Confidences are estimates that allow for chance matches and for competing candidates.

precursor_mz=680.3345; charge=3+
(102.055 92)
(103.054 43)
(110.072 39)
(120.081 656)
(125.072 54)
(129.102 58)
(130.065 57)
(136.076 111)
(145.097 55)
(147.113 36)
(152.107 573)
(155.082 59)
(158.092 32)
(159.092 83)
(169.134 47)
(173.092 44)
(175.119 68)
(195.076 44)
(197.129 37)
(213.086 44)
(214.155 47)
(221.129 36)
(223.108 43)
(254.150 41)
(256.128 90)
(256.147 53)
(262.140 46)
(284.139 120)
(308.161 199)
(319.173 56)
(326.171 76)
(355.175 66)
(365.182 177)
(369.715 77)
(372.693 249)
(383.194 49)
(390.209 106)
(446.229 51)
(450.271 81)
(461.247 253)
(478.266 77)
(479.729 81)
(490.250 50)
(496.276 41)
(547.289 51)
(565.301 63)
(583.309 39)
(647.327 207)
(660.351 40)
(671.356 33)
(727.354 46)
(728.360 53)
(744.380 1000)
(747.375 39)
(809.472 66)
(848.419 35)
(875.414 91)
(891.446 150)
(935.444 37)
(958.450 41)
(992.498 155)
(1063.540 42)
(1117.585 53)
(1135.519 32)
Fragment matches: 175.119 is y_1, 319.173 is y_3, 390.209 is y_4, 461.247 is y_5, 647.327 is y_6, 744.380 is y_7, 372.693 is y_7^2, 891.446 is y_8, 446.229 is y_8^2, 992.498 is y_9, 1063.540 is y_10, 326.171 is b_2, 383.194 is b_3, 496.276 is b_4, 583.309 is b_5, 875.414 is b_7, 158.092 is y_1-NH3, 727.354 is y_7-NH3, 848.419 is y_16-H2O^2, 308.161 is b_2-H2O, 365.182 is b_3-H2O, 478.266 is b_4-H2O, 565.301 is b_5-H2O, 728.360 is b_6-H2O, 958.450 is b_8-H2O, 479.729 is b_8-H2O^2, 102.055 is a_1, 145.097 is int(TA-CO), 155.082 is int(TA-H2O), 173.092 is int(TA), 254.150 is int(K(+68.03)G), 256.147 is int(PW-CO), 284.139 is int(PW), 355.175 is int(PWA), 120.081 is immonium F, 136.076 is immonium Y, 159.092 is immonium W
Interpretation: EK(+68.03)GISYETATFPWAASGR, secure
Calculated monoisotopic mass: 2037.9796 Da
Mass error: +1.0 ppm
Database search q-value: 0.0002
Taxon: Escherichia coli
Precursor neutral mass: 2037.982 Da
Order not shown by the fragments: E1-K2, Y6-E7, S16-G17

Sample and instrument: Species of origin: Escherichia coli. Proteolytic enzyme: trypsin. Instrument: Q Exactive, HCD.